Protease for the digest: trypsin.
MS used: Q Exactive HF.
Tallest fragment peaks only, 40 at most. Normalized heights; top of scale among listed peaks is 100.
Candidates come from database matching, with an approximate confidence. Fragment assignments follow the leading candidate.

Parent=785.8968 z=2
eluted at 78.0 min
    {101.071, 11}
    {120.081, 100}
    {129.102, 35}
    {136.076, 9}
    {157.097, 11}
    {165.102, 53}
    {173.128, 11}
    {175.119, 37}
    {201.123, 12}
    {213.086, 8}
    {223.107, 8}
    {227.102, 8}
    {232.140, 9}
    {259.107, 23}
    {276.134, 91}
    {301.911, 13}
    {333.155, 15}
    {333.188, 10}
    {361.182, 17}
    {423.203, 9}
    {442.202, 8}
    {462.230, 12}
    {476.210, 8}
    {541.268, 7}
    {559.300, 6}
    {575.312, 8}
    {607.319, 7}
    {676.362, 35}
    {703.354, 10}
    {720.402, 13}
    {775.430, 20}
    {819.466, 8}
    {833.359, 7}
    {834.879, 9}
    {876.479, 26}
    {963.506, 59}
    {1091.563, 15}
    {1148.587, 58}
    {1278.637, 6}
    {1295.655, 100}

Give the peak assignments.
m/z 175.119: y1+ +R
m/z 232.140: y2+ +G
m/z 333.188: y3+ +T
m/z 462.230: y4+ +E
m/z 575.312: y5+ +L
m/z 676.362: y6+ +T
m/z 775.430: y7+ +V
m/z 876.479: y8+ +T
m/z 963.506: y9+ +S
m/z 1091.563: y10+ +Q
m/z 1148.587: y11+ +G
m/z 1295.655: y12+ +F
m/z 276.134: b2+ +FQ
m/z 423.203: b3+ +F
m/z 1278.637: y12-NH3+
m/z 703.354: y13-H2O++
m/z 259.107: b2-NH3+
m/z 173.128: internal TV-CO
m/z 201.123: internal TV
m/z 333.155: internal QFG
m/z 101.071: imm. Q
m/z 120.081: imm. F

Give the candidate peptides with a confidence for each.
FQFGQSTVTLETGR 0.99